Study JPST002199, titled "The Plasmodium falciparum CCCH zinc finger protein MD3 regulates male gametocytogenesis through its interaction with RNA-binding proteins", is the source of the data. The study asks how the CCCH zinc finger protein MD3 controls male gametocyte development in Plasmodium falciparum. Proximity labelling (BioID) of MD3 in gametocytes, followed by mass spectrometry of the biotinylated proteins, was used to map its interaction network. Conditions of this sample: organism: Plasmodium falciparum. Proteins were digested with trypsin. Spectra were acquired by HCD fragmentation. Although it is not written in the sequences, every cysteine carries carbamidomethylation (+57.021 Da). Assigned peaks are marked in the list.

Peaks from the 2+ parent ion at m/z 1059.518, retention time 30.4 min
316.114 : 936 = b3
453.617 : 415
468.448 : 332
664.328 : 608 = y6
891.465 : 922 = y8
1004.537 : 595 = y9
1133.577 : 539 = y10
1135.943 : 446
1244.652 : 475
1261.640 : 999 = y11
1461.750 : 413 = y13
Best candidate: AEDLNNSIQELNINNTSTK 90%
Modified residues: none
Calculated mass: 2117.0237 Da
Explained intensity: 75%
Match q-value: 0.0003
Neutral mass: 2117.021 Da
Residues whose order the peaks leave open: A1-D3, L4-N6, S7-I8, N12-I13, N14-K19